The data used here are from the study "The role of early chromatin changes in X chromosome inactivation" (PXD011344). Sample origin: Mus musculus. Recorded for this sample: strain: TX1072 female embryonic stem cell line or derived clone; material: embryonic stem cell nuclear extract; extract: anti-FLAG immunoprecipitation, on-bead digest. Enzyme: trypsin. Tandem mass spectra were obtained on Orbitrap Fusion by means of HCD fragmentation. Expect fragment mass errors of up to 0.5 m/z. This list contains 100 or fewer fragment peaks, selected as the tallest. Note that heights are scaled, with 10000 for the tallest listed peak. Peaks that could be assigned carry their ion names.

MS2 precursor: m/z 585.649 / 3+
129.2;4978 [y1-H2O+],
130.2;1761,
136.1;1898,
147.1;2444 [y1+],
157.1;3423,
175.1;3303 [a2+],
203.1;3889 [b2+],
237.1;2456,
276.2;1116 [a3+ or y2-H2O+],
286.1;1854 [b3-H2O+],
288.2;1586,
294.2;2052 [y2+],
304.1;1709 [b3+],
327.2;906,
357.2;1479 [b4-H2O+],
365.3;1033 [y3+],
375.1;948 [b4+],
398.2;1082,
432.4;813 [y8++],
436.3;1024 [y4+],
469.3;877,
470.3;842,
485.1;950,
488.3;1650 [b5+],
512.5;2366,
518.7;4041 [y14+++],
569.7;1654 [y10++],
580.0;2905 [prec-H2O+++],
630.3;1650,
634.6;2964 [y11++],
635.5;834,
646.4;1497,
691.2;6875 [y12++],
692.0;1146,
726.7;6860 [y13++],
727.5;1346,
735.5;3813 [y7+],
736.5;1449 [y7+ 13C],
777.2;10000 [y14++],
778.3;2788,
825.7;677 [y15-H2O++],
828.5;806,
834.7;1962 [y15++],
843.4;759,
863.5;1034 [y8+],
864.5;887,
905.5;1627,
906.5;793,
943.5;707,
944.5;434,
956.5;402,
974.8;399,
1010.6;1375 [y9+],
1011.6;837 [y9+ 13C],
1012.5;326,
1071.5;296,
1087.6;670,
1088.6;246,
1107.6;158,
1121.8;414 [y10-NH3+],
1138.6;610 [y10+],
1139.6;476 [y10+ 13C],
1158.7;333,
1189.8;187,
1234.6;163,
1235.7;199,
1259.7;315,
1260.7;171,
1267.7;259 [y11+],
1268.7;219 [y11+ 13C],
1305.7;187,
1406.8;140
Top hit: SDTALEKFKGEIAAFK (prob. 0.99)
Modifications: none | Monoisotopic mass: 1753.9251 Da | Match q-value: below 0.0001 | Observed mass: 1753.925 Da | Order taken from the database: G10-I12